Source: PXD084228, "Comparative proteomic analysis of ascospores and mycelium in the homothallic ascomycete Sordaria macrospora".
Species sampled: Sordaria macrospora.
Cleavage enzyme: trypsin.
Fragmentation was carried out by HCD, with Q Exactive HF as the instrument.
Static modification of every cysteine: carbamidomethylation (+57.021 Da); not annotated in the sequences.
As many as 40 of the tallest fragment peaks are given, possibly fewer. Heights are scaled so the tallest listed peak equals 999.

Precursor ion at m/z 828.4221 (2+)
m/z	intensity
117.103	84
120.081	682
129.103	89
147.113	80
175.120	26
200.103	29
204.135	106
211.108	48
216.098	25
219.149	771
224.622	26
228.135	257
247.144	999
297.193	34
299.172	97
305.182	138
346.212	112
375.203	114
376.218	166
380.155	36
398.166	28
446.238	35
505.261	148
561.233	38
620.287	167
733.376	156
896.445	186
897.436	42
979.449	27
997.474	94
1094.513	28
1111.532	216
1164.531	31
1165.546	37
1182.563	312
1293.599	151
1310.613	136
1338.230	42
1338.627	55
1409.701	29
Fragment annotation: Imm-F = 120.08; y1-H2O = 129.10; y1 = 147.11; int QA = 200.10; y2 = 204.14; int NT = 216.10; a2 = 219.15; int VQ = 228.14; b2 = 247.14; int VQA = 299.17; y3 = 305.18; b3 = 346.21; int FVQ = 375.20; y4 = 376.22; int FVQA = 446.24; y5 = 505.26; y6 = 620.29; y7 = 733.38; y8 = 896.45; y9 = 997.47; y10-NH3 = 1094.51; y10 = 1111.53; y11-NH3 = 1165.55; y11 = 1182.56; y12-NH3 = 1293.60; y12 = 1310.61; y13 = 1409.70
Assignment: VFVQANTYLDEATGK
Match confidence: 0.99
Elemental formula: C74H114N18O25
Theoretical neutral mass: 1654.8203 Da
Bonds covered: 13 of 14
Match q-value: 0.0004
Source protein: Dipeptidyl peptidase 3 (SMACR_04358, A0A8S9A2N1)
Protein positions: 735-749
Protein's organism: Sordaria macrospora